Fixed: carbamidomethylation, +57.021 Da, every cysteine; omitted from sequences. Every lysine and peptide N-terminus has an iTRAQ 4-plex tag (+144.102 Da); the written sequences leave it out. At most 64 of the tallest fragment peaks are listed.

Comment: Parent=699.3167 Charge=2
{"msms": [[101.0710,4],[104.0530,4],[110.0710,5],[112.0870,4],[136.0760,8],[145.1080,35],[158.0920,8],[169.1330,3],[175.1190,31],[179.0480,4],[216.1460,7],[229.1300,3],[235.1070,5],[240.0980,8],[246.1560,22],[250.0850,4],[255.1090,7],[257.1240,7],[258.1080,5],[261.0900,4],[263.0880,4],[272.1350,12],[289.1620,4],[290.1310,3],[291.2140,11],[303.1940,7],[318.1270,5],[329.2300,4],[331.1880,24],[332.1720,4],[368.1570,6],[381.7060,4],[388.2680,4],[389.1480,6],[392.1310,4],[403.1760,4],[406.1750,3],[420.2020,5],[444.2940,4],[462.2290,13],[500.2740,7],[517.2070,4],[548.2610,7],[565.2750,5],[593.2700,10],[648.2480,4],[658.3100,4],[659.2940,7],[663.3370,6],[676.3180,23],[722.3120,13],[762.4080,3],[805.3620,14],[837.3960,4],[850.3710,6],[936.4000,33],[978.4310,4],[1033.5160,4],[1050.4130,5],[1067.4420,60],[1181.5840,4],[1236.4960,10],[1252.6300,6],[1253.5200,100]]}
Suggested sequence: WMMEQQMNR
Confidence: 0.99
Close rivals: nothing close
Theoretical neutral mass: 1396.6172 Da
Mass error: +1.2 ppm
Explained intensity: 59%
Backbone bonds with an ion: 8 of 8
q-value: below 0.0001
Measured neutral mass: 1396.619 Da
Residues the ladder does not order: none
Peak labels: y1+ at 175.1190, y2+ at 289.1620, y3+ at 420.2020, y4+ at 548.2610, y5+ at 676.3180, y6+ at 805.3620, y7+ at 936.4000, y8+ at 1067.4420, b1+ at 331.1880, b2+ at 462.2290, b3+ at 593.2700, b4+ at 722.3120, b5+ at 850.3710, b6+ at 978.4310, y1-NH3+ at 158.0920, y2-NH3+ at 272.1350, y3-NH3+ at 403.1760, y5-NH3+ at 659.2940, y8-NH3+ at 1050.4130, a1+ at 303.1940, a3+ at 565.2750, int QQ-CO at 229.1300, int EQ-H2O at 240.0980, int QQ at 257.1240, int EQ at 258.1080, int ME at 261.0900, int MM at 263.0880, int MEQ at 389.1480, int MME at 392.1310, int MEQQ at 517.2070, imm. Q at 101.0710, imm. M at 104.0530, imm. R-NH3 at 112.0870, cleaved tag at 145.1080

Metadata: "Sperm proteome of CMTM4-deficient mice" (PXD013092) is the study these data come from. The sample is from Mus musculus. Sample conditions: material: sperm; itraq mix: Cmtm4 knockout and wild type. Digestion protease: trypsin. Spectra from Q Exactive.